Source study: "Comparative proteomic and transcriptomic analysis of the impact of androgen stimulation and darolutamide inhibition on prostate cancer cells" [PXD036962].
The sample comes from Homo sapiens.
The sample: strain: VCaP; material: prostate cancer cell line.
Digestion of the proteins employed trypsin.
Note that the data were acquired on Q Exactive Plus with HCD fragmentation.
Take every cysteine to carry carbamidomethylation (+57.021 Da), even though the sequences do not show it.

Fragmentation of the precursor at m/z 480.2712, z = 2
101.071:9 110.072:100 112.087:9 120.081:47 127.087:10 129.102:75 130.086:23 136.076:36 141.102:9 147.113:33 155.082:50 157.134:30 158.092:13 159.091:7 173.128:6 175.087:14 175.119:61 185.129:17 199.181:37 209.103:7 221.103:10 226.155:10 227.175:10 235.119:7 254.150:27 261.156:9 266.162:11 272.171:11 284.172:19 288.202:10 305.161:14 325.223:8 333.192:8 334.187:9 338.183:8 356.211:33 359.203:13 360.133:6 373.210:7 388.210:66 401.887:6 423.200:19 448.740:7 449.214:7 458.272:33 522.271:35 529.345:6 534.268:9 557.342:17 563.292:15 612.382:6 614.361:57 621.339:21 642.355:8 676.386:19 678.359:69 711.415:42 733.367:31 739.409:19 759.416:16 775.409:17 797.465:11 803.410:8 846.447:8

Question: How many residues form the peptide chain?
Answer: The peptide is 9 residues long.

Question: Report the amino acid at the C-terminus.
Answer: R (arginine).

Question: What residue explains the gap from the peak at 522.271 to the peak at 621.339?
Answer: Delta = 99.068; match: valine (V) (residue mass 99.068).

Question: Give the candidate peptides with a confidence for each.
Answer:
#1 IAPGVVTM[+15.9949]R [very strong]

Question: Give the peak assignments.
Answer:
175.119: y1
423.200: y3
522.271: y4
621.339: y5
678.359: y6
775.409: y7
388.210: y7^2
846.447: y8
185.129: b2
158.092: y1-NH3
359.203: y3-CH4SO
458.272: y4-CH4SO
557.342: y5-CH4SO
614.361: y6-CH4SO
711.415: y7-CH4SO
356.211: y7-CH4SO^2
157.134: a2
254.150: internal-PGV
112.087: R-NH3 immonium